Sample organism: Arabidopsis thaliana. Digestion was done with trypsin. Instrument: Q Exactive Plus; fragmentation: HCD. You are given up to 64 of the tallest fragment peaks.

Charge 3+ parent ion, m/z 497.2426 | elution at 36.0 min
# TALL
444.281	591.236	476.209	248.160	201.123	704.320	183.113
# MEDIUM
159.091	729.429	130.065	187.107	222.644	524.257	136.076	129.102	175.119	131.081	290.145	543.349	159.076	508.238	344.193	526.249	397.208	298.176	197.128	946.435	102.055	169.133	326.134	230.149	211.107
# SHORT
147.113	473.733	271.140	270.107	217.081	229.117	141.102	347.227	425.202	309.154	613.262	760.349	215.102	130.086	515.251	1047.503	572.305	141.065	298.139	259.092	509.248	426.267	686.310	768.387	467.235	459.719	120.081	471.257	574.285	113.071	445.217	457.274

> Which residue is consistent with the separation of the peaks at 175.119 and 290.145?
A difference of 115.026 is observed; it matches aspartate (D), residue mass 115.027.

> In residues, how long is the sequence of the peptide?
A total of 12 residues.

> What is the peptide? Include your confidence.
* EVDVTK[GG]LDGEDR (firm, 99%)

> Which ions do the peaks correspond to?
175.119 y1 +R
290.145 y2 +D
476.209 y4 +GE
591.236 y5 +D
704.320 y6 +L
473.733 y7²⁺ +K[GG]
1047.503 y8 +T
524.257 y8²⁺
229.117 b2 +EV
686.310 y6-H2O
515.251 y8-H2O²⁺
211.107 b2-H2O
326.134 b3-H2O
425.202 b4-H2O
526.249 b5-H2O
768.387 b6-H2O
102.055 a1
201.123 a2
457.274 int TK[GG]L
471.257 int K[GG]LD
572.305 int TK[GG]LD

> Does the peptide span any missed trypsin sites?
Count: 0.